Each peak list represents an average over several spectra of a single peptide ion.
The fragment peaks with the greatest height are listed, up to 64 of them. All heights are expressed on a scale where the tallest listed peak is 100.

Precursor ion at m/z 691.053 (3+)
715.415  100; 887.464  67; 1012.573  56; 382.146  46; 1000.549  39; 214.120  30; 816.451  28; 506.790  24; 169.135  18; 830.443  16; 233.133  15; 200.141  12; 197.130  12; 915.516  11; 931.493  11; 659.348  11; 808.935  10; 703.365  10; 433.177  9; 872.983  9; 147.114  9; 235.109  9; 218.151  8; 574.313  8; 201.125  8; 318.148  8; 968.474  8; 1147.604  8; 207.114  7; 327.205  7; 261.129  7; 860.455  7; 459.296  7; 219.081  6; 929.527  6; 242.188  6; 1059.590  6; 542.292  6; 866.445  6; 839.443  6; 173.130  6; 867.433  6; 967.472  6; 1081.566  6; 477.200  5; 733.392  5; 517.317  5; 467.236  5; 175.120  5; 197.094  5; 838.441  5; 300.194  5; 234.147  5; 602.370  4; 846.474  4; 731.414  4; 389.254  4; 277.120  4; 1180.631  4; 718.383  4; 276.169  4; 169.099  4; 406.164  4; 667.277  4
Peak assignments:
mz,ion
1012.573,y9
214.120,b2
816.451,y7
506.790,y9^2+
200.141,y2-H2O
915.516,y8
931.493,b8
808.935,y14^2+
703.365,y6
872.983,y15^2+
147.114,y1
218.151,y2
201.125,y2-NH3
327.205,b3
860.455,b7
459.296,y4
929.527,y16^2+
1059.590,b9
477.200,int(FEEA)
197.094,b2-NH3
602.370,b5
731.414,b6
389.254,int(LKF)
406.164,int(FEE)
Proposed peptides:
1. VNLKFEEAKPVLEDQLAK: 0.99
Mods: none
Elemental formula: C94H155N23O29
Calculated mass: 2070.1361 Da
Source protein: TraT complement resistance protein (traT, P13979)
Residues: 221-238
Protein's organism: Escherichia coli

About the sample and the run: Derived from Escherichia coli. The method of fragmentation was HCD.